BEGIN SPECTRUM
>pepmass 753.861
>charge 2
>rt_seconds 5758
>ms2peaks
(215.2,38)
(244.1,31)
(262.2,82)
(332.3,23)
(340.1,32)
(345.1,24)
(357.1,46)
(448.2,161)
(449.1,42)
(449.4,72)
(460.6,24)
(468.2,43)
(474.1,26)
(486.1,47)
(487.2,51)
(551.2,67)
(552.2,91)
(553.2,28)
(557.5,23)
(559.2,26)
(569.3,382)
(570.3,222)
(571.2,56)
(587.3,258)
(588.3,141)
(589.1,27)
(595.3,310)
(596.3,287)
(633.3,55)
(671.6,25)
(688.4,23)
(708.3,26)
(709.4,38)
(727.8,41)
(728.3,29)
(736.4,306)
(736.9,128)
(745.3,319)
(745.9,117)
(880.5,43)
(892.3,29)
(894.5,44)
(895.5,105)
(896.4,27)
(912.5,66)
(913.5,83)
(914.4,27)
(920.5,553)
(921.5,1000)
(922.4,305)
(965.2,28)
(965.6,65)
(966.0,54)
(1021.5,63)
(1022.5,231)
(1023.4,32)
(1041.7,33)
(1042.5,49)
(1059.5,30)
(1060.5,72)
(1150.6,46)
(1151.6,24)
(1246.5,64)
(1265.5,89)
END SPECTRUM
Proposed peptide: EIDQTPDIFWSR
Confidence: near certain
PTMs: none
Formula: C68H99N17O22
Calculated mass: 1505.7151 Da
Explained intensity: 39%
Cleavages seen: 6 of 11
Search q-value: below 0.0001
Source protein: Uncharacterized protein (AB1Y20_018303, A0AB34JRV2)
Location: 54-65
Protein's organism: Prymnesium parvum
Measured neutral mass: 1505.707 Da
Fragment assignments:
262.2  y2
448.2  y3
595.3  y4
708.3  y5
920.5  y7
1021.5  y8
486.1  b4
587.3  b5
912.5  b8
1059.5  b9
244.1  y2-H2O
340.1  b3-H2O
468.2  b4-H2O
569.3  b5-H2O
894.5  b8-H2O
895.5  b8-NH3
1042.5  b9-NH3
215.2  a2
745.3  parent-H2O++
449.1  y3 13C
896.4  b8-NH3 13C

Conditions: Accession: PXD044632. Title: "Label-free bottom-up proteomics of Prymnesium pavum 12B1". Taxonomy: Prymnesium parvum. Recorded for this sample: strain: 12B1; material: lyophilized cell pellet; extract: tryptic peptides (urea/SDS lysate). The peptides come from proteins digested with trypsin. For these measurements the instrument was Orbitrap Fusion and fragmentation was done by CID. Fragments were measured at unit resolution, so match them within 0.5 m/z.